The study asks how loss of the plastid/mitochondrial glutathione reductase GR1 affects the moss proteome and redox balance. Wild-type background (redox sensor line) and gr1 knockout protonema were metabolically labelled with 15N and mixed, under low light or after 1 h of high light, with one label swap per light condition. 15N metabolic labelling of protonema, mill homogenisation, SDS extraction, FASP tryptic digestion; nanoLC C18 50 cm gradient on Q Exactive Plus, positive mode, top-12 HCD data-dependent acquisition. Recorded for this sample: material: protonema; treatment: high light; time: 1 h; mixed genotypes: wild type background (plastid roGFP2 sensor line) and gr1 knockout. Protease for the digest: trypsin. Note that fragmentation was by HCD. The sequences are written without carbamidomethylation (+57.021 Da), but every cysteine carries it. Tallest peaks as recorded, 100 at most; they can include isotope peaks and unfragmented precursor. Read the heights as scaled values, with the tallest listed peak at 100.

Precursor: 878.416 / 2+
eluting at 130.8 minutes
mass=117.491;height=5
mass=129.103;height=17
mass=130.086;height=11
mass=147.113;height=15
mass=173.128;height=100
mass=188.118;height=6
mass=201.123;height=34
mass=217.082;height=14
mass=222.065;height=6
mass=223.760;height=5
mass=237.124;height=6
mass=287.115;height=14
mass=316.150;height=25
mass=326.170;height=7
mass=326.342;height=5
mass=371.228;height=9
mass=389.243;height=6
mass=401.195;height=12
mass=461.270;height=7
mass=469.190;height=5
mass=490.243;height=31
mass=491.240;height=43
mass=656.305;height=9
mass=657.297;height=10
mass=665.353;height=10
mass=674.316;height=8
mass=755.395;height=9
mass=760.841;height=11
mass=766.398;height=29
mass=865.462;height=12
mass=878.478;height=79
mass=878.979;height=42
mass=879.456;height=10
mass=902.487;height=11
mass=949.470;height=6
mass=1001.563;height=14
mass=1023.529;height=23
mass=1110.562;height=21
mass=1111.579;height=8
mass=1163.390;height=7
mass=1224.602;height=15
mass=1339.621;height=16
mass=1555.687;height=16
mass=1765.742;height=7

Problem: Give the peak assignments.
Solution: [(129.103, "y1-H2O"), (130.086, "y1-NH3"), (147.113, "y1"), (173.128, "a2"), (201.123, "b2"), (217.082, "int. DT"), (316.150, "b3"), (371.228, "y3-H2O"), (389.243, "y3"), (665.353, "y5"), (766.398, "y6"), (865.462, "y7"), (949.470, "y8-NH3"), (1023.529, "y9"), (1110.562, "y10"), (1224.602, "y11"), (1339.621, "y12"), (1555.687, "y14")]

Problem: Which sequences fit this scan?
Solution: SIDTDNSGTVTFEELK (99%)
Probably mixed in: KDSPLDVVVINDTGGVK/2 at m/z 878.48, with y5 461.270, b7 755.395, y9 902.487, y10 1001.563